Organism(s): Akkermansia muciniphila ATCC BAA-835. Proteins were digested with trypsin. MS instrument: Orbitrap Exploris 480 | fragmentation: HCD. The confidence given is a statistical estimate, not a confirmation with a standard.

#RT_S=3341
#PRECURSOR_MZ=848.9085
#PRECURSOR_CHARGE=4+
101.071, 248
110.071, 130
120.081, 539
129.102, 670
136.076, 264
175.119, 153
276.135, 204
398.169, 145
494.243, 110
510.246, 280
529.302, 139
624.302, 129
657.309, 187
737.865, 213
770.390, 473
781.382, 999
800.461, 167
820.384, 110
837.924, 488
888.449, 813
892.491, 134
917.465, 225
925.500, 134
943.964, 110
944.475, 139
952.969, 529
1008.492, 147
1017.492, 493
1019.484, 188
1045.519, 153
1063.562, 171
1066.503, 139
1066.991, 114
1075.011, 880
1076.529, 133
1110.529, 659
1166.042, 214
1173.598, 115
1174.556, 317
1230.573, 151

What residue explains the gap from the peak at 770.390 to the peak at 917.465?
Between the peaks lies a gap of 147.075, matching phenylalanine (F), for which the residue mass is 147.068.

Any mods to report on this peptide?
Nope.

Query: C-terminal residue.
R (arginine).

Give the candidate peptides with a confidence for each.
#1 MKAYYIFQQADEETISNILDWMRNQER	0.98

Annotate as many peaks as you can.
m/z 175.119: y1
m/z 1019.484: y7
m/z 510.246: y7^2
m/z 624.302: y9^2
m/z 737.865: y11^2
m/z 781.382: y12^2
m/z 837.924: y13^2
m/z 888.449: y14^2
m/z 952.969: y15^2
m/z 1017.492: y16^2
m/z 1075.011: y17^2
m/z 1110.529: y18^2
m/z 1174.556: y19^2
m/z 494.243: b4
m/z 657.309: b5
m/z 770.390: b6
m/z 917.465: b7
m/z 1045.519: b8
m/z 1230.573: y9-NH3
m/z 943.964: y15-H2O^2
m/z 1008.492: y16-H2O^2
m/z 1166.042: y19-NH3^2
m/z 276.135: internal FQ
m/z 398.169: internal AYY
m/z 101.071: immonium Q
m/z 120.081: immonium F
m/z 136.076: immonium Y

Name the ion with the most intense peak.
That's y12^2 at m/z 781.382, in other words the last 12 residues (SNILDWMRNQER), charge 2+.

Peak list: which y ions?
y1, y7, y9, y11, y12, y13, y14, y15, y16, y17, y18 and y19.

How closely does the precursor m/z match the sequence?
The calculated m/z comes out at 848.9064, for an error of +2.5 ppm.

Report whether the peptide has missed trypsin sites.
2; cleavage was missed after K2 and R23.